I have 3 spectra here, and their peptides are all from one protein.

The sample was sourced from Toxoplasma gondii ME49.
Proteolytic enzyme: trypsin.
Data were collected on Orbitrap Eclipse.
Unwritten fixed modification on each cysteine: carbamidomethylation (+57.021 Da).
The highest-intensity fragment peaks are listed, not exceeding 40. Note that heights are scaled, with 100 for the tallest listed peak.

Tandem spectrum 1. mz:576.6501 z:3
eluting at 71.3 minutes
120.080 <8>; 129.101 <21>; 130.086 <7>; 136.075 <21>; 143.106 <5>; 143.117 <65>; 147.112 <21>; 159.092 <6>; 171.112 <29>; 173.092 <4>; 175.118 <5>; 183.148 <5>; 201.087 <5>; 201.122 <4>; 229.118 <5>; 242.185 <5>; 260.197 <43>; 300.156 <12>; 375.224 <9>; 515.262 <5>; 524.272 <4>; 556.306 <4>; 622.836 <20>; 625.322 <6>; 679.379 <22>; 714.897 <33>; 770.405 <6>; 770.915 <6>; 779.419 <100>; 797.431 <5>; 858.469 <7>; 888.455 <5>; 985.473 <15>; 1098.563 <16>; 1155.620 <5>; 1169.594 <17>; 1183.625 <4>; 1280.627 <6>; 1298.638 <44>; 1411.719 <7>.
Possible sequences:
1. AVEALTERPTWVDLK (confidence 99%)
Interpreted peaks: y1 147.11, y2 260.20, y3 375.22, y7 858.47, y10^2+ 622.84, y11^2+ 679.38, y12^2+ 714.90, y13^2+ 779.42, b2 171.11, b3 300.16, y1-H2O 129.10, y1-NH3 130.09, y2-H2O 242.19, y13-H2O^2+ 770.41, a2 143.12, internal EA-CO 173.09, internal EA 201.09, internal VE-CO 201.12, internal VE 229.12, imm W 159.09

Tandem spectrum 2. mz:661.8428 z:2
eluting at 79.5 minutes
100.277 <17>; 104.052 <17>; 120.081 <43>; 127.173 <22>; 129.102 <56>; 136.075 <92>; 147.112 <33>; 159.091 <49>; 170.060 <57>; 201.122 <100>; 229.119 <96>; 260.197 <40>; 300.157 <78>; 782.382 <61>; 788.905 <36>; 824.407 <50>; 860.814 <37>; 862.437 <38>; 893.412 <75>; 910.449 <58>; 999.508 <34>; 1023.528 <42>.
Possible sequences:
1. DLALQTFNCLK (confidence 99%)
Interpreted peaks: y1 147.11, y2 260.20, y6 782.38, y7 910.45, y8 1023.53, b2 229.12, b3 300.16, y1-H2O 129.10, y7-NH3 893.41, a2 201.12, imm F 120.08

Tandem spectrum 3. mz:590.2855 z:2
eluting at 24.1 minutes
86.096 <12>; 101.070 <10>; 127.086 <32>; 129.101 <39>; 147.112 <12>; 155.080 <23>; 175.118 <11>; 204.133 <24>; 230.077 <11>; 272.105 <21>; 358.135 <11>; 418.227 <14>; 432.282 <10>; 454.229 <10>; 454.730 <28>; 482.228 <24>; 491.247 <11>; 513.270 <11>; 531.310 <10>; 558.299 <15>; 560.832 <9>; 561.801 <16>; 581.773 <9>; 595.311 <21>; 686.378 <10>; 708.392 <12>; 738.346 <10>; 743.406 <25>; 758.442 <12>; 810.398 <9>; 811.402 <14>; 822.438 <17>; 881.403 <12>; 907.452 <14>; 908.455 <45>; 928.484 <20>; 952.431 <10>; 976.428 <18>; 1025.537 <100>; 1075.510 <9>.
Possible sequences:
1. NDQNLLSTM[Oxidation]K (confidence 99%)
Interpreted peaks: y1 147.11, y4 482.23, y5 595.31, y6 708.39, y7 822.44, b2 230.08, b3 358.14, y1-H2O 129.10, y4-CH4SO 418.23, y5-CH4SO 531.31, y7-CH4SO 758.44, precursor-NH3^2+ 581.77, imm L/I 86.10, imm Q 101.07

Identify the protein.
DEAD box protein 1 (TGME49_207430, S8FF75).

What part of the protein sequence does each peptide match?
DLALQTFNCLK (288-298), AVEALTERPTWVDLK (406-420), NDQNLLSTMK (728-737).

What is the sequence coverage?
5% (36 of 768 residues).